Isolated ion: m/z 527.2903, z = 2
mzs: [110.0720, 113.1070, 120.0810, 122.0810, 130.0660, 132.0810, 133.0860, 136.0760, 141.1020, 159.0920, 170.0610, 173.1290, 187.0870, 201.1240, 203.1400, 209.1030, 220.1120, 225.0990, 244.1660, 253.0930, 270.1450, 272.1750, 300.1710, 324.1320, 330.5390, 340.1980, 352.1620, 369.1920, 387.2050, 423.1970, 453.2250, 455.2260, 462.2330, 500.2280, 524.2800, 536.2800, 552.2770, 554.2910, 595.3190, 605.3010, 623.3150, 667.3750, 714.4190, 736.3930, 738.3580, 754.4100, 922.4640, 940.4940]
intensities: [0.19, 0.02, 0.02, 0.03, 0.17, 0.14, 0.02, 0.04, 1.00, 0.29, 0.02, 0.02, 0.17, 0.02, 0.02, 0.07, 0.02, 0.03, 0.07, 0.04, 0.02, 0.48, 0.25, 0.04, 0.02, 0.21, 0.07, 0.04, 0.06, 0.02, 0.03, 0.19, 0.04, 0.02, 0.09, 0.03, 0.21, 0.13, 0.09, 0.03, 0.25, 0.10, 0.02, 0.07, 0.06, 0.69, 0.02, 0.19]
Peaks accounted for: y7 = 754.4100, a2 = 272.1750, immonium W = 159.0920, b2 = 300.1710, y3 = 340.1980, immonium H = 110.0720, y4 = 455.2260, y8 = 940.4940, y5 = 554.2910, y6 = 667.3750, int(HA) = 209.1030, int(VDH) = 352.1620, y7-H2O = 736.3930, b3 = 387.2050, int(DH) = 253.0930, int(DHA) = 324.1320, b3-H2O = 369.1920, int(DH-CO) = 225.0990, y5-H2O = 536.2800, int(SL-CO) = 173.1290, int(SL) = 201.1240, y2 = 203.1400, int(VDHA) = 423.1970, b8 = 922.4640
Sequence: IWSLVDHAL, 0.99
Share of listed intensity explained: 56%
Species: Mus musculus

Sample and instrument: In terms of species, the sample is from Mus musculus. Sample details: material: brain. Protease for the digest: trypsin. Spectra were acquired on Q Exactive.